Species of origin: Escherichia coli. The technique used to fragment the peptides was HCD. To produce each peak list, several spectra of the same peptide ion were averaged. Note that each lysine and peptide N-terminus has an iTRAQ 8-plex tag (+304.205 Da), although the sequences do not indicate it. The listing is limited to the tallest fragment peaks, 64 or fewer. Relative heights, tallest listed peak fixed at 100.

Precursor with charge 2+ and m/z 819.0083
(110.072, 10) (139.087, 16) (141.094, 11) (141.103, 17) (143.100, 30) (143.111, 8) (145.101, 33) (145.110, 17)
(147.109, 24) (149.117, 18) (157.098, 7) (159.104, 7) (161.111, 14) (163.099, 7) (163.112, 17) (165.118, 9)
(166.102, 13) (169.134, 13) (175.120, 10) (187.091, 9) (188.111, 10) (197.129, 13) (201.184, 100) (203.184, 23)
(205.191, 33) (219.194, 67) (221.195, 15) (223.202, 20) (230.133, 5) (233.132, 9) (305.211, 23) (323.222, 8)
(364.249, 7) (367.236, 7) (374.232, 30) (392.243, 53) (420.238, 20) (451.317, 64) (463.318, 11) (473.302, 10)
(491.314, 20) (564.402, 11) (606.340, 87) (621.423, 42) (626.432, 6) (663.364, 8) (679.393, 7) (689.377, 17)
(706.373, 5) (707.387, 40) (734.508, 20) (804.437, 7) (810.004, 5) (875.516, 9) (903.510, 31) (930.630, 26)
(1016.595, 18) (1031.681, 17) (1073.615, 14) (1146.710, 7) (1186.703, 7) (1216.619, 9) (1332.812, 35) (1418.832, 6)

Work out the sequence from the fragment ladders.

For precursor m/z 819.0083 and charge 2+: neutral mass 1636.002 Da.

y series, read from the C-terminus, starting from water plus a proton (19.018):
y1 451.317: +432.299 = K(+304.21)
y2 564.402: +113.085 = L/I
y3 621.423: +57.021 = G
y4 734.508: +113.085 = L/I
y6 930.630: +196.122 = maybe P + V; order not shown
y7 1031.681: +101.051 = T
y8 1146.710: +115.029 = D
From the final y ion to the full peptide (MH+): 490.30 = maybe W, or S + V, after taking off the terminal +304.21; order not shown

Reading the b ions from the N-terminus, with a proton (1.007) as the start:
b1 392.243: +391.236 = S with the terminal +304.21
b2 491.314: +99.071 = V
b3 606.340: +115.026 = D
b4 707.387: +101.047 = T
b5 804.437: +97.050 = P
b6 903.510: +99.073 = V
b7 1016.595: +113.085 = L/I
b8 1073.615: +57.020 = G
b9 1186.703: +113.088 = L/I
What remains between the final b ion and the whole peptide (MH+, less water)? 432.30 = K(+304.21)

Sequence matched: SVDTPVIGLK (theoretical mass 1636.002 Da). The masses do not tell L from I, so that choice is not read from the ladders.

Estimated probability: 99%
Fragment ions:
169.134  internal-PV-CO
197.129  internal-PV
305.211  cleaved tag
364.249  a1
367.236  internal-PVIG
392.243  b1
451.317  y1
463.318  a2
473.302  b2-H2O
491.314  b2
564.402  y2
606.340  b3
621.423  y3
679.393  a4
689.377  b4-H2O
707.387  b4
734.508  y4
804.437  b5
810.004  p-H2O++
875.516  a6
903.510  b6
930.630  y6
1016.595  b7
1031.681  y7
1073.615  b8
1146.710  y8
1186.703  b9